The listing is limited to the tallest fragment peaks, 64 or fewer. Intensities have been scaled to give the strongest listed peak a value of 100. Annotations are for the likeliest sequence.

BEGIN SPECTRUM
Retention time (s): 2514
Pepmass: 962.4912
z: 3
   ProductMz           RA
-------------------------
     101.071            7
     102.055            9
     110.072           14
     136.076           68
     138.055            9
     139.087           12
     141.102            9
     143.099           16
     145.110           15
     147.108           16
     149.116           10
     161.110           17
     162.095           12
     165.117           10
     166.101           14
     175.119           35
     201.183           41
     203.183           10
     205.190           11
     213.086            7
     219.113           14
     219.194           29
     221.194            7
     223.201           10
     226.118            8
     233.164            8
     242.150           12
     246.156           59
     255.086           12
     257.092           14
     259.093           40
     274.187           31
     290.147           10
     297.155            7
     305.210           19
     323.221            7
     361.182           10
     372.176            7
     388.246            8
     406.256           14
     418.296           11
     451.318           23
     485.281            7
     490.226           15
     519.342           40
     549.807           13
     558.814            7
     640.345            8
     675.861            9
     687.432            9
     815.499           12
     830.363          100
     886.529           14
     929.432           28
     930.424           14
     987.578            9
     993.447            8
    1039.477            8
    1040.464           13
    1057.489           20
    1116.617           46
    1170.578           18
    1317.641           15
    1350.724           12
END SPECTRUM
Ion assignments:
101.071,immonium Q
102.055,immonium E
136.076,immonium Y
175.119,y1
219.113,internal AF
226.118,internal PQ
242.150,internal IQ
246.156,y2
290.147,internal AFA
297.155,internal PAQ
305.210,intact tag
361.182,y3
406.256,b1
490.226,y4
519.342,b2
687.432,b4
815.499,b5
830.363,y7
886.529,b6
929.432,y8
987.578,b7
1039.477,y9-H2O
1040.464,y9-NH3
1057.489,y9
1116.617,b8
1170.578,y10
1317.641,y11
1350.724,b10
Assignment: (+304.21)-TLPAQATEYAFAFIQVPQDEDAR
Probability: 0.99
Theoretical neutral mass: 2884.4550 Da
Precursor error: -1.1 ppm
Matched intensity: 56%
Bonds covered: 17 of 22
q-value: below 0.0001
Precursor neutral mass: 2884.452 Da

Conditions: Derived from Acanthochromis polyacanthus. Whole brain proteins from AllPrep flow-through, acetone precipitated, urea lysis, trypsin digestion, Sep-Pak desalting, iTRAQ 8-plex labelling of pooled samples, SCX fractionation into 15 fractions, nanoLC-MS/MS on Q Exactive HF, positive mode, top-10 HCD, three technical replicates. Sample details: material: whole brain; time: juvenile, 5 weeks old; extract: protein, tryptic peptides, SCX fractionated; mixed channels: control and elevated CO2 (short-term, long-term, inter-generational) for sensitive and tolerant parental phenotypes. Enzyme used for proteolysis: trypsin. These spectra were measured on Q Exactive HF.